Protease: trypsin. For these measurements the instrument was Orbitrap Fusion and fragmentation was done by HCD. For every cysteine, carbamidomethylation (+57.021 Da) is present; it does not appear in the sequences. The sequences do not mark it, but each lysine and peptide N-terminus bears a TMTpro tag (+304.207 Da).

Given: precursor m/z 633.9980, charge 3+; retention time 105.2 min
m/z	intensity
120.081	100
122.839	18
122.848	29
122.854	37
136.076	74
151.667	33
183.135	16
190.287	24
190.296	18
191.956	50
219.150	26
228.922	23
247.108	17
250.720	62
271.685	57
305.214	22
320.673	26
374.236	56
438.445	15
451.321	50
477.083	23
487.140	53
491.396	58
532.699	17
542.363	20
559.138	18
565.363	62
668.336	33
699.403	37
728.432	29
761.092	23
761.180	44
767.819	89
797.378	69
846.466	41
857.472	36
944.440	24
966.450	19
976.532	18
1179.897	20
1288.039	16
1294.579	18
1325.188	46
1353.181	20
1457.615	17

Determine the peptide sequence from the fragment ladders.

Neutral precursor mass: 1898.972 Da, from m/z 633.9980 at charge 3+.

y ladder, starting at 19.018 for water plus a proton, read from the C-terminus:
y1 451.321: +432.303 = K(+304.21)
y2 565.363: +114.042 = N
y3 728.432: +163.069 = Y
y4 857.472: +129.040 = E
Subtract the last y ion from the whole peptide (MH+): 1042.51 = a gap that this step does not resolve

The b ladder begins at 1.007 (a proton) and is read from the N-terminus:
b 668.336: +667.329 = a gap that this step does not resolve
b 797.378: +129.042 = E
b 944.440: +147.062 = F

Joining the ladders at b 944.440 and y 857.472: 99.07 = V

Sequence with mass gaps: [667.329]EFVEYNK.

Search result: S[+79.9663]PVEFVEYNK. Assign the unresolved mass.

- [+304.2071]-S[+79.9663]PV: calculated 667.327, observed 667.329
The peptide's calculated mass is 1898.968 Da.

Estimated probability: 99%
Peak identities:
- imm(F), 120.08
- imm(Y), 136.08
- whole tag, 305.21
- y1, 451.32
- y2, 565.36
- b3, 668.34
- b4-H3PO4, 699.40
- y3, 728.43
- b4, 797.38
- b5-H3PO4, 846.47
- y4, 857.47
- b5, 944.44